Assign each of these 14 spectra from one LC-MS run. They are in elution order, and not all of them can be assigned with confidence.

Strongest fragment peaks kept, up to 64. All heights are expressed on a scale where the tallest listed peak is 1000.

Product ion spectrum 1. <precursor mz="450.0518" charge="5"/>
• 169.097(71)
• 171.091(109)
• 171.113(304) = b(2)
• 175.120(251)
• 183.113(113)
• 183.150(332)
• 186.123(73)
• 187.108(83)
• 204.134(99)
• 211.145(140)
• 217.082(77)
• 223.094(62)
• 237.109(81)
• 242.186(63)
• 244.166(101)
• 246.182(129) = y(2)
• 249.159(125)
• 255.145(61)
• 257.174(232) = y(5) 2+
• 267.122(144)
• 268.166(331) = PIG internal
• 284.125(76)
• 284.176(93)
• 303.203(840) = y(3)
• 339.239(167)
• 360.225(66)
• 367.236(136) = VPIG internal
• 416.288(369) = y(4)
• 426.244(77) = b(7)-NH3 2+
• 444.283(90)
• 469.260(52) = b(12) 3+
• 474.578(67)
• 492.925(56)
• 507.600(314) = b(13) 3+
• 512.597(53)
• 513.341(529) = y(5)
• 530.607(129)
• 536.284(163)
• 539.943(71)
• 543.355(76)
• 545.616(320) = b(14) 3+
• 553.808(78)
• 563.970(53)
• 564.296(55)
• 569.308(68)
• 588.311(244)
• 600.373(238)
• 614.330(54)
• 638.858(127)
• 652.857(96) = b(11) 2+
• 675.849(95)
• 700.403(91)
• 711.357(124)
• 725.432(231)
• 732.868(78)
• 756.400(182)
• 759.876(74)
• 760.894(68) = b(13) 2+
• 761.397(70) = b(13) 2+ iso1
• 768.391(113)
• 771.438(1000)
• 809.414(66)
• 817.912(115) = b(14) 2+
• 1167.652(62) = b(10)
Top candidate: VADK(cam)QIRIEGHTDNVPIGVK [35%]; VAD(cam)KQIRIEGHTDNVPIGVK [10%]; VADKQIRIE(cam)GHTDNVPIGVK [10%]; (cam)-VADKQIRIEGHTDNVPIGVK [10%]; other [35%]
Too few site-determining ions to place the modification firmly.

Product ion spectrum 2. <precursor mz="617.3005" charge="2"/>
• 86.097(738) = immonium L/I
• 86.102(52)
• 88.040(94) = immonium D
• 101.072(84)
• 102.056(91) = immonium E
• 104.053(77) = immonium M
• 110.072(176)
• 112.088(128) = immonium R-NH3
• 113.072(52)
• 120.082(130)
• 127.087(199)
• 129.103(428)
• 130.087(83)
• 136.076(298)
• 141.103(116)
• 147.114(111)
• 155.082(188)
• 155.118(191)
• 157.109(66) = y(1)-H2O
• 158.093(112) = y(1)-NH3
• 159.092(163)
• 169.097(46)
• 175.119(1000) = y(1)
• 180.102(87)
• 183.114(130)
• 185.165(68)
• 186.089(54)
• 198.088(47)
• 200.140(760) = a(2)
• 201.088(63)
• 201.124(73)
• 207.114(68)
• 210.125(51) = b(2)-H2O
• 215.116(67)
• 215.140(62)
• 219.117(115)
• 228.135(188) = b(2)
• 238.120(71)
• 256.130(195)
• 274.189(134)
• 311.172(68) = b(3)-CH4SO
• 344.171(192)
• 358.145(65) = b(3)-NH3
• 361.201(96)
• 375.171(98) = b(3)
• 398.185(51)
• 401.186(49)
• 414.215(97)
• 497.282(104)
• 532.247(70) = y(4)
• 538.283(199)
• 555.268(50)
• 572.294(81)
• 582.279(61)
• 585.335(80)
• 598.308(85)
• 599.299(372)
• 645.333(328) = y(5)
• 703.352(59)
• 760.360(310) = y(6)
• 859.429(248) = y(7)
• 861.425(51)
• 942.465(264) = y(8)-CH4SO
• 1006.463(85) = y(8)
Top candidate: NIM(ox)VDLNNER [99%]
Molecular formula: C49H84N16O19S; Explained intensity: 48%; Cleavages seen: 6 of 9; Protein's organism: Nitrospira moscoviensis

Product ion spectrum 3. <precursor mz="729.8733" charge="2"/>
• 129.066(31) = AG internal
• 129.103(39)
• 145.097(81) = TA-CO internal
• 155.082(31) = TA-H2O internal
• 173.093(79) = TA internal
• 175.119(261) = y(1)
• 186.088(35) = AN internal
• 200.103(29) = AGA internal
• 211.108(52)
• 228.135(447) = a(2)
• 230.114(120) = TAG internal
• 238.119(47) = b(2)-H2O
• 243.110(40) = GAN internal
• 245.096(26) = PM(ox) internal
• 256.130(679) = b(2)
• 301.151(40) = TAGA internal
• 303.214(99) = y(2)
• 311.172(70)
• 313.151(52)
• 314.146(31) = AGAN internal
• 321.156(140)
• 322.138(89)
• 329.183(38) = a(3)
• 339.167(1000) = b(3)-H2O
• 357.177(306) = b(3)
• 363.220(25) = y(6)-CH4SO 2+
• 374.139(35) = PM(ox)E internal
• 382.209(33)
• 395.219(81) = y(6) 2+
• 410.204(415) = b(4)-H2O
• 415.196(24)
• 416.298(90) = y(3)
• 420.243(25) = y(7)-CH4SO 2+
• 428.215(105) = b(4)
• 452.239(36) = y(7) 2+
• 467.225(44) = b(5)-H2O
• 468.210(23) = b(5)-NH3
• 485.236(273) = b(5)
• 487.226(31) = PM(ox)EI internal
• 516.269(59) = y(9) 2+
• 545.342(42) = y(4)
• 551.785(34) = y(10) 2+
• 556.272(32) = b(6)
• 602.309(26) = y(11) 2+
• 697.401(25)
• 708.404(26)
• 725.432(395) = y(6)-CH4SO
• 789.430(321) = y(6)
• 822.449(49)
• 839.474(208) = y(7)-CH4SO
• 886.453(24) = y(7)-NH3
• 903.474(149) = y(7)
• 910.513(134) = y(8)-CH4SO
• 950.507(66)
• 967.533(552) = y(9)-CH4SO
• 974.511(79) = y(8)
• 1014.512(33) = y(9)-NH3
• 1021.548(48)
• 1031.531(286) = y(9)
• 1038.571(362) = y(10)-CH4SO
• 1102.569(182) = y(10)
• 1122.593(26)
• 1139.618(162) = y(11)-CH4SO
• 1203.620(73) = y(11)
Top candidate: (fo)-NITAGANPM(ox)EIKR [85%]; other [15%]
Molecular formula: C60H103N19O21S; Explained intensity: 91%; Cleavages seen: 10 of 12; Protein's organism: Nitrospira moscoviensis

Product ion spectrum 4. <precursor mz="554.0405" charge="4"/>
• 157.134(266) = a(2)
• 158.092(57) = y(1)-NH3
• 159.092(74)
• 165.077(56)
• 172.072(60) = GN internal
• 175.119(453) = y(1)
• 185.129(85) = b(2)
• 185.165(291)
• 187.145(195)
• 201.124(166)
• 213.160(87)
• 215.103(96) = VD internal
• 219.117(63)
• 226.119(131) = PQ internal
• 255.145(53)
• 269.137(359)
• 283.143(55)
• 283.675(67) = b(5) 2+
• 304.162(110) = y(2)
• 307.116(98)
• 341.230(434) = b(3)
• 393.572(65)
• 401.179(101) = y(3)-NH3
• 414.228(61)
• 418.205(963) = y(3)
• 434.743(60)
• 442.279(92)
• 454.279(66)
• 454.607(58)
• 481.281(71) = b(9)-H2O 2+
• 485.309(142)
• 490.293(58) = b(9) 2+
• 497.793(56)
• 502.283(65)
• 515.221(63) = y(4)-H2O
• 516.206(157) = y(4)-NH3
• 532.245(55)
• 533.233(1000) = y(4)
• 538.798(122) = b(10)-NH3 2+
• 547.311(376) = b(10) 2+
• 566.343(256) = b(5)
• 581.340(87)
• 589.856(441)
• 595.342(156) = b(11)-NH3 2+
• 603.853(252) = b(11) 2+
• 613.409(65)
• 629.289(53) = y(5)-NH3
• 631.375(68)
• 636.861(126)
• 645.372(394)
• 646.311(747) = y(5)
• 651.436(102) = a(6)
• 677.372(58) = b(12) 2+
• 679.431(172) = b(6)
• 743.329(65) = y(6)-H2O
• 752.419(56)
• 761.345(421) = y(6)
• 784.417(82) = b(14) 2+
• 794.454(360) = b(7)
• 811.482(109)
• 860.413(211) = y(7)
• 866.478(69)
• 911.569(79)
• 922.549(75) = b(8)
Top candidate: ALRPQIDKGNIM(ox)VDLN(deam)NER [98%]
Molecular formula: C92H157N29O32S; Explained intensity: 67%; Cleavages seen: 16 of 18; Protein's organism: Nitrospira moscoviensis

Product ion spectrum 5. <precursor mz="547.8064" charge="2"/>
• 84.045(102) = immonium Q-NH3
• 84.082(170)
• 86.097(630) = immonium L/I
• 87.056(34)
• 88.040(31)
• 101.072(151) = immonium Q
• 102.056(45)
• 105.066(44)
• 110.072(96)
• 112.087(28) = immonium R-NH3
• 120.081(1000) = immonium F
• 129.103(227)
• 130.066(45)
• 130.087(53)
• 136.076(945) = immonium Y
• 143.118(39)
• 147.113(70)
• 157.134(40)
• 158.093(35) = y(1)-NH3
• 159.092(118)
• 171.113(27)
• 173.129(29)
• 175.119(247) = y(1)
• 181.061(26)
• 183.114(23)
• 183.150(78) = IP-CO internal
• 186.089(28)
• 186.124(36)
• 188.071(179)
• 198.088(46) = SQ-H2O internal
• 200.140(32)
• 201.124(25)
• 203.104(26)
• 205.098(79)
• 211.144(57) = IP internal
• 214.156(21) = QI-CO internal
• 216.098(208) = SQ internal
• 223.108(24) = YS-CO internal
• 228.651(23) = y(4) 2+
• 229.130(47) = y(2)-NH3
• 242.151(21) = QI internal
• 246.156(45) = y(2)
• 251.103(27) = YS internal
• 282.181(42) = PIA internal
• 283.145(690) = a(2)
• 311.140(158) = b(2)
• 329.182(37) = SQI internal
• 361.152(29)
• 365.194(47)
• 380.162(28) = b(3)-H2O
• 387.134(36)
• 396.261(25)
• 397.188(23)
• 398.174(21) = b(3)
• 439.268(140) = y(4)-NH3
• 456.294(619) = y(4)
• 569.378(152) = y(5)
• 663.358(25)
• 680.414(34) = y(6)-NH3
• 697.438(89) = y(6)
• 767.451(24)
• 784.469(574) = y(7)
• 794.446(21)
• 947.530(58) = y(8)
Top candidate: FYSQIPIAR [99%]
Molecular formula: C52H79N13O13; Explained intensity: 78%; Cleavages seen: 7 of 8; Protein's organism: Nitrospira moscoviensis

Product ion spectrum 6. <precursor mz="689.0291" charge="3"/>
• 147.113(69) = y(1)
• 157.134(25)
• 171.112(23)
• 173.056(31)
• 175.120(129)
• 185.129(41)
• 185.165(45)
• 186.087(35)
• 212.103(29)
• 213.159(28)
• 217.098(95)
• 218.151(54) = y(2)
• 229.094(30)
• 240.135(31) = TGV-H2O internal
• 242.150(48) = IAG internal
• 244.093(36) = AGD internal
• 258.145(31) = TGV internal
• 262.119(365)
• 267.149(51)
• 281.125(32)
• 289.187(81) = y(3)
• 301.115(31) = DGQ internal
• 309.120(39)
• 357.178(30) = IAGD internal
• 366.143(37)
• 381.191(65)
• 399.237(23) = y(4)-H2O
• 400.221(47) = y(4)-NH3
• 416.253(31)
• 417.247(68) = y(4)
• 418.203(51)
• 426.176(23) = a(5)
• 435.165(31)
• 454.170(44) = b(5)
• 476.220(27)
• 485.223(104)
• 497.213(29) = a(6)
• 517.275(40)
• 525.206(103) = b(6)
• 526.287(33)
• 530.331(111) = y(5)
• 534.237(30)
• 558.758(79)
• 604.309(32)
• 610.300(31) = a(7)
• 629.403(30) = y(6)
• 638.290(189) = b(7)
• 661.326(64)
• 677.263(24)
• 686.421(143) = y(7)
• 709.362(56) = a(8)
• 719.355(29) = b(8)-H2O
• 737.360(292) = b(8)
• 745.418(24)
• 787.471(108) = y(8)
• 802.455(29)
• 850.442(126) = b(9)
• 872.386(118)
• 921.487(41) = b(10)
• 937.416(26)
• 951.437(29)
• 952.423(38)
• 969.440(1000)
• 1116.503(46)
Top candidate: SGGDHALVIAGDGQTGVLQAAK [99%]
Molecular formula: C87H145N27O31; Explained intensity: 39%; Cleavages seen: 14 of 21; Protein's organism: Nitrospira moscoviensis

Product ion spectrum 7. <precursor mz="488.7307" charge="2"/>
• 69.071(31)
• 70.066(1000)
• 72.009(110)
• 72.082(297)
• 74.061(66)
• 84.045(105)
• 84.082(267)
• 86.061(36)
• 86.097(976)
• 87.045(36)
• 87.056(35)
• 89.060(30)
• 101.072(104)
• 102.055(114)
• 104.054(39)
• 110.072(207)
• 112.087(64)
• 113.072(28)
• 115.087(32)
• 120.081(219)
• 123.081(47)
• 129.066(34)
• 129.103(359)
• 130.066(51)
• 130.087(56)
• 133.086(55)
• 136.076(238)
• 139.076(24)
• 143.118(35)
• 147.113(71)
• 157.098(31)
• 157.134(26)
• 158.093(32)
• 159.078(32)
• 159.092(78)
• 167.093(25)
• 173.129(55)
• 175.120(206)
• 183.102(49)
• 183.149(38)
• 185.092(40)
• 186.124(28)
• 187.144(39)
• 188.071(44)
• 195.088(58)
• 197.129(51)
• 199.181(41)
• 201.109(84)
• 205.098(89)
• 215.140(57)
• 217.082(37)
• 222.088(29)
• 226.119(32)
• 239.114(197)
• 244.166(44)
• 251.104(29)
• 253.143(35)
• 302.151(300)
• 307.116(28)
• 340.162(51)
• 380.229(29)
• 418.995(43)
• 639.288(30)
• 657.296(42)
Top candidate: no peptide assigned

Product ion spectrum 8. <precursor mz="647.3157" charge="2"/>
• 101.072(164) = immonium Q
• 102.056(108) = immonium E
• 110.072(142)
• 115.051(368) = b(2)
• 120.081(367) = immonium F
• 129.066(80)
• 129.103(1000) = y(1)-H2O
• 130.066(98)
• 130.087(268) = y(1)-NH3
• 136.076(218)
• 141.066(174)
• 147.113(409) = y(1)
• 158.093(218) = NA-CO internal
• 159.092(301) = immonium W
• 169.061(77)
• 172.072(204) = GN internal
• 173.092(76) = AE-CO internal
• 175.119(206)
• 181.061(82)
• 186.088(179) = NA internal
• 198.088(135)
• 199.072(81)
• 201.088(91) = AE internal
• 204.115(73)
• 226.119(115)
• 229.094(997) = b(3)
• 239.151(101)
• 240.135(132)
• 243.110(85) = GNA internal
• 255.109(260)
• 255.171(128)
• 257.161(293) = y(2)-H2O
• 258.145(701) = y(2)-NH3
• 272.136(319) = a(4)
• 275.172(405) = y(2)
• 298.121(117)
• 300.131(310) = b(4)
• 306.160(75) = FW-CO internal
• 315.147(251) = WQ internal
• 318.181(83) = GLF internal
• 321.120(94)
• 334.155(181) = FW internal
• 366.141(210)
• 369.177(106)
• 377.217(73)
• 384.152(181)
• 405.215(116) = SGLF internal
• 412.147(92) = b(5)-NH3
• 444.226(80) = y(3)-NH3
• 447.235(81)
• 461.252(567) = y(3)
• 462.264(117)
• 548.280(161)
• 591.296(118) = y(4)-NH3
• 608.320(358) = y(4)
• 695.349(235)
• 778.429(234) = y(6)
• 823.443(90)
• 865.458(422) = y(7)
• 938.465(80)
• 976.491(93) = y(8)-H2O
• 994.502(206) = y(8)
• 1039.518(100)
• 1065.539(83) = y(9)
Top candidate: GGNAESGLFWQK [99%]
Molecular formula: C58H84N16O18; Explained intensity: 72%; Cleavages seen: 9 of 11; Protein's organism: Nitrospira moscoviensis

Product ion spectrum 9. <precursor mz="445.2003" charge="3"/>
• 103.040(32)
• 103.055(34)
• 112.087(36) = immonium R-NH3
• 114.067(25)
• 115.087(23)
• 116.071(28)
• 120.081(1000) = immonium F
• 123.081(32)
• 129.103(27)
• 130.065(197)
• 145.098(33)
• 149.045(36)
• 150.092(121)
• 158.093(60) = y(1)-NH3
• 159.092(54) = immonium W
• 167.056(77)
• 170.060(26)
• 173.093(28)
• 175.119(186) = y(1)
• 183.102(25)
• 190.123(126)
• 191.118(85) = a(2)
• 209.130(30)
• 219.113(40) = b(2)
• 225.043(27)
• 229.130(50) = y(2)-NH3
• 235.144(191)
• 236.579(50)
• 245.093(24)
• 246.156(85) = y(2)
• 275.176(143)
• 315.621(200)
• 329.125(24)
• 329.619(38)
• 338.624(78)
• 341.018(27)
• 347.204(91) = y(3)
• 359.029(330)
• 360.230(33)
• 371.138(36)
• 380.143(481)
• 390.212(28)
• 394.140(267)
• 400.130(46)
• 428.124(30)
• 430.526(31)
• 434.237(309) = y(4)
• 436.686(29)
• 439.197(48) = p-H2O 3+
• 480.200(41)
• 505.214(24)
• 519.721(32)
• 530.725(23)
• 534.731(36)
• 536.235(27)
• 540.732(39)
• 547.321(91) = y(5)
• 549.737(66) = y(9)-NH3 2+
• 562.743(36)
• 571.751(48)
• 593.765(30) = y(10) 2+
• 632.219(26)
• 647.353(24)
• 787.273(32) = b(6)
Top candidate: FATNWELSTAR + a calcium ion in place of two protons (+37.947 Da) (site open) [90%]
Protein's organism: Nitrospira moscoviensis

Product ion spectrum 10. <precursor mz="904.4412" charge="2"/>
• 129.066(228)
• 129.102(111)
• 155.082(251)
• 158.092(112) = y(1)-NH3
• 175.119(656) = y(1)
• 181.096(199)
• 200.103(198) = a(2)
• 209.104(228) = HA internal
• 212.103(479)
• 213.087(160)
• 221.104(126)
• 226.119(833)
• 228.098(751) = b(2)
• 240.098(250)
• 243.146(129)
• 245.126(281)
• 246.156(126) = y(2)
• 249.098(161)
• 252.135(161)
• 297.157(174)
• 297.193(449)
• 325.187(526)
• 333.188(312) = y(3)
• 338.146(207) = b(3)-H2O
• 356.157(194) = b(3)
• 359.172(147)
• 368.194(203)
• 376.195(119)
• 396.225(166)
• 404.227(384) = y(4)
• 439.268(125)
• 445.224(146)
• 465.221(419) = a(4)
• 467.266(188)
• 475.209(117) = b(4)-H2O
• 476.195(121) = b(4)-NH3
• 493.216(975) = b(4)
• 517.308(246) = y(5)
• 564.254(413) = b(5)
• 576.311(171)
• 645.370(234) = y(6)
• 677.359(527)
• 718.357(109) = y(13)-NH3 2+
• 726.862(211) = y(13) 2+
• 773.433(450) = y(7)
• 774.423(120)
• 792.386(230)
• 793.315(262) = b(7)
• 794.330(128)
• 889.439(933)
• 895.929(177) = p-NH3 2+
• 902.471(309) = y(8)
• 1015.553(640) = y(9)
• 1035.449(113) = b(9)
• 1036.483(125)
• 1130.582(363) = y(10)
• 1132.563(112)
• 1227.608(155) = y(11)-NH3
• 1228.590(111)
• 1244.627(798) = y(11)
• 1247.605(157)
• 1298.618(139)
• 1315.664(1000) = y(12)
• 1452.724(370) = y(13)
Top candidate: (fo)-AQQHANDLEQQLASAR [90%]
Molecular formula: C73H118N26O28; Explained intensity: 56%; Cleavages seen: 14 of 15; Protein's organism: Nitrospira moscoviensis

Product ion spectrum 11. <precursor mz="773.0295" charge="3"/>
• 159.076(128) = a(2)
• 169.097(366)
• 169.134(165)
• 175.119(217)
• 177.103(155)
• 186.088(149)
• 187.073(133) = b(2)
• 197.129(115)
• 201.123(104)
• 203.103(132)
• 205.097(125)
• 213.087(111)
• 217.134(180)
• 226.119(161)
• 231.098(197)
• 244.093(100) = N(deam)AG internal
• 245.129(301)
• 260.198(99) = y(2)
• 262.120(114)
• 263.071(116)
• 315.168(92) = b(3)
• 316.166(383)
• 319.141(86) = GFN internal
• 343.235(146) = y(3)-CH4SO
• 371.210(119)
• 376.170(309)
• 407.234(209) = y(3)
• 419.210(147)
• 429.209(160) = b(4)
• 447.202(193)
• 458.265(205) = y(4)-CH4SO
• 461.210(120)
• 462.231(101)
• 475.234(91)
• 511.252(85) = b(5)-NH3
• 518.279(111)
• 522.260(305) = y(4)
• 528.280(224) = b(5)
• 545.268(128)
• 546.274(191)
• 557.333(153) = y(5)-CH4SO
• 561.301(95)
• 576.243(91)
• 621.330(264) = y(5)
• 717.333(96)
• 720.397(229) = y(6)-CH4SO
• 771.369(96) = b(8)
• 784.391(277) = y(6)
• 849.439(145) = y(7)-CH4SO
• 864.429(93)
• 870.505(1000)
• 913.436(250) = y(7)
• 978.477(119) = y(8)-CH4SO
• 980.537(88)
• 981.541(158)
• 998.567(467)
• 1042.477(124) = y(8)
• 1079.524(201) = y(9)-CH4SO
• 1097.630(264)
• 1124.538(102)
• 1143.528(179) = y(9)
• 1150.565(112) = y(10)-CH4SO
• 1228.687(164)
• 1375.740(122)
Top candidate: ADKNVN(deam)AGFNAATEEYVDM(ox)IK [80%]; ADKNVNAGFN(deam)AATEEYVDM(ox)IK [10%]
Too few site-determining ions to place the modification firmly.
Protein's organism: Nitrospira moscoviensis

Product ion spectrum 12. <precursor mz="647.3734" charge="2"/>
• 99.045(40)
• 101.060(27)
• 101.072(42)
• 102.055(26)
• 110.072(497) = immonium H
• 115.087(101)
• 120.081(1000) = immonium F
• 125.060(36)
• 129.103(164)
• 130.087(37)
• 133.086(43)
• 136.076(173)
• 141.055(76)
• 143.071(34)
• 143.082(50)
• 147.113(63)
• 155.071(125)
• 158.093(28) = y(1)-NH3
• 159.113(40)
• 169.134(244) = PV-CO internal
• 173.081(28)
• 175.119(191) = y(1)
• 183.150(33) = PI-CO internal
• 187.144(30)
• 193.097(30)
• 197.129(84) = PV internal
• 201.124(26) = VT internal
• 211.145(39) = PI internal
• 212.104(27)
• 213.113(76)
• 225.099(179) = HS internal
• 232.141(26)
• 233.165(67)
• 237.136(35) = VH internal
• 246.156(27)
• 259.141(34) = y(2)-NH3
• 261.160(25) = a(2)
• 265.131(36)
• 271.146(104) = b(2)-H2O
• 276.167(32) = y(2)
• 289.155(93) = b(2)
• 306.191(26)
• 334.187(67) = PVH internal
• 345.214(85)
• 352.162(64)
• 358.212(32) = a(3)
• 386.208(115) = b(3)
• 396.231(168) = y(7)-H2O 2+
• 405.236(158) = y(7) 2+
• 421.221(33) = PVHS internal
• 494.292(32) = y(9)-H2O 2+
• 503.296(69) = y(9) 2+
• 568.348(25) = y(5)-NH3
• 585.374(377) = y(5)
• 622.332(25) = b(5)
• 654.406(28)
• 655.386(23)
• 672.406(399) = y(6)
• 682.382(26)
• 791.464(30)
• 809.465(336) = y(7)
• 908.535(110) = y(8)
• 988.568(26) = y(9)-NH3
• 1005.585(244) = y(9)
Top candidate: (fo)-IFPVHSPIVTR [90%]
Molecular formula: C61H96N16O15; Explained intensity: 74%; Cleavages seen: 7 of 10; Protein's organism: Nitrospira moscoviensis

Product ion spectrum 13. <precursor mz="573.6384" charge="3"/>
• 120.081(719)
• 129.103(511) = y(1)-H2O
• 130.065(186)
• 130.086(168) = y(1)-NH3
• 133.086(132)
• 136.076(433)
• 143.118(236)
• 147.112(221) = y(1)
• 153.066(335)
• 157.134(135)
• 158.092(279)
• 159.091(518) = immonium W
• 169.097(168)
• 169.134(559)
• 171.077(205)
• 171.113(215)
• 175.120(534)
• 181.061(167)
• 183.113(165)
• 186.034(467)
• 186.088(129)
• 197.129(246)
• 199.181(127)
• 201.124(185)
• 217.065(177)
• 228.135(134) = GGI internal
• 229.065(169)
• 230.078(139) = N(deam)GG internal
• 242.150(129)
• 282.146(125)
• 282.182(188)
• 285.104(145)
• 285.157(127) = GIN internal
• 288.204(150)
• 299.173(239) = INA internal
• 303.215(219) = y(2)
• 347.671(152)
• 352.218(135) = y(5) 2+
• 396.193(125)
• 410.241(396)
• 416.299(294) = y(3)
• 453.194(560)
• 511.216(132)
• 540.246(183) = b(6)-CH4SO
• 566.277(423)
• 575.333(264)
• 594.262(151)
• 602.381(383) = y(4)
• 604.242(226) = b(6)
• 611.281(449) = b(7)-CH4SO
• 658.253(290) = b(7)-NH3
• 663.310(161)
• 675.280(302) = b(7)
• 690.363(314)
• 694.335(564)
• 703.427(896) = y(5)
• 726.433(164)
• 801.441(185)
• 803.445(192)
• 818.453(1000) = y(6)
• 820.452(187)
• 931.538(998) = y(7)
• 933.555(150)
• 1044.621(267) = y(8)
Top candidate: M(ox)N(deam)GGINALLDTWIRK [90%]
Molecular formula: C75H123N21O23S; Explained intensity: 42%; Cleavages seen: 9 of 14

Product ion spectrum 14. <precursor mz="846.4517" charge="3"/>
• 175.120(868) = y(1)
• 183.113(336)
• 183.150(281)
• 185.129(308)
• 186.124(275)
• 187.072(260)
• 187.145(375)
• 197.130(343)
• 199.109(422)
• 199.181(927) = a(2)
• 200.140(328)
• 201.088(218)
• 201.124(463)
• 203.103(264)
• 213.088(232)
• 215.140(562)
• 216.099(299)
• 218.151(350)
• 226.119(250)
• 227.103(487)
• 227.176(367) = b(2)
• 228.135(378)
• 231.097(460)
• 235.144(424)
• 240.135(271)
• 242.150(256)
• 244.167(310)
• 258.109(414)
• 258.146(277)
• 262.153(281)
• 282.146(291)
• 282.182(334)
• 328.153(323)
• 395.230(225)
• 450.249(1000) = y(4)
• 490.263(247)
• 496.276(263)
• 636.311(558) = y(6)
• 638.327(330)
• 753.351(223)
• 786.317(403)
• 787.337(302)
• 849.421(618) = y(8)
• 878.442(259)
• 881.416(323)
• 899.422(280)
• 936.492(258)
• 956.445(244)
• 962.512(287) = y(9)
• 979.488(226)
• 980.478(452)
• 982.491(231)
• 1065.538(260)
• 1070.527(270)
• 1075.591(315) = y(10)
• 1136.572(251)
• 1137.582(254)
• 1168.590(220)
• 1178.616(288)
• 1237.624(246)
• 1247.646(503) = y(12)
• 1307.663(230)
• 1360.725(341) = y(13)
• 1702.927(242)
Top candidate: ILQETLEGVGHLGDLINVADGFAR [90%]
Molecular formula: C112H181N31O36; Explained intensity: 26%; Cleavages seen: 9 of 23; Protein's organism: Nitrospira moscoviensis

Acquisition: This one is from Nitrospira moscoviensis. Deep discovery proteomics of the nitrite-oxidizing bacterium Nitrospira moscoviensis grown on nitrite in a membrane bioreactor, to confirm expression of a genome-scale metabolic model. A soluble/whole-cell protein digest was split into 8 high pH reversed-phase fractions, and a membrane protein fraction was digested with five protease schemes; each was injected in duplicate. Conditions of this sample: strain: M-1; genome: NZ_CP011801.1; material: cells; medium: NOB mineral salts medium with nitrite; setting: membrane bioreactor, steady state; extract: membrane protein fraction (DDM solubilised). Cleaved with trypsin. The instrument was Q Exactive.